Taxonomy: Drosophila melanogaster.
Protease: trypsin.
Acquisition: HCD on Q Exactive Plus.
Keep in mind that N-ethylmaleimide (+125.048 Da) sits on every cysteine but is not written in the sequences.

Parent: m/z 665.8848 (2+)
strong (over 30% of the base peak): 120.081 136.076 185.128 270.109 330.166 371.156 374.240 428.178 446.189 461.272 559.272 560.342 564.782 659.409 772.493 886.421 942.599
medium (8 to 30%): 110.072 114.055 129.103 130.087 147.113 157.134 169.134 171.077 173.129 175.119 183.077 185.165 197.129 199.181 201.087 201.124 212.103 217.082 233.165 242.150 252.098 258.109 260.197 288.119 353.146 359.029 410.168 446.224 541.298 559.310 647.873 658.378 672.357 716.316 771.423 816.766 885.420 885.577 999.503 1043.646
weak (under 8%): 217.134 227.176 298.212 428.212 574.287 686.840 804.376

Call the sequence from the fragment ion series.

The 2+ precursor ion, m/z 665.8848, has neutral mass 1329.755 Da.

y ladder (C-terminus first), start = water + proton (19.018):
y1 147.113: +128.095 = K
y2 260.197: +113.084 = L/I
y3 374.240: +114.043 = N
y4 461.272: +87.032 = S
y5 560.342: +99.070 = V
y6 659.409: +99.067 = V
y7 772.493: +113.084 = L/I
y8 885.577: +113.084 = L/I
y9 942.599: +57.022 = G
y10 1043.646: +101.047 = T
Last y -> MH+ (whole peptide): 287.12 = a gap, perhaps T + W

Start at 1.007 (a proton) and follow the b series from the N-terminus:
b1 114.055: +113.048 = A with the terminal +42.01
b2 201.087: +87.032 = S
b3 288.119: +87.032 = S
b5 446.189: +158.070 = a gap, perhaps A + S, or G + T
b6 559.272: +113.083 = L/I
b7 672.357: +113.085 = L/I
b8 771.423: +99.066 = V

Peptide: (ac)-ASSTGLLVVSNIK | calculated mass: 1329.750 Da. The ladders do not distinguish L from I.

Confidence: 99%
Fragment annotation:
- 114.055: b1
- 129.103: y1-H2O
- 130.087: y1-NH3
- 147.113: y1
- 183.077: b2-H2O
- 199.181: internal LL-CO
- 201.087: b2
- 227.176: internal LL
- 260.197: y2
- 270.109: b3-H2O
- 288.119: b3
- 371.156: b4-H2O
- 374.240: y3
- 428.178: b5-H2O
- 446.189: b5
- 461.272: y4
- 559.272: b6
- 560.342: y5
- 659.409: y6
- 672.357: b7
- 771.423: b8
- 772.493: y7
- 885.577: y8
- 942.599: y9
- 1043.646: y10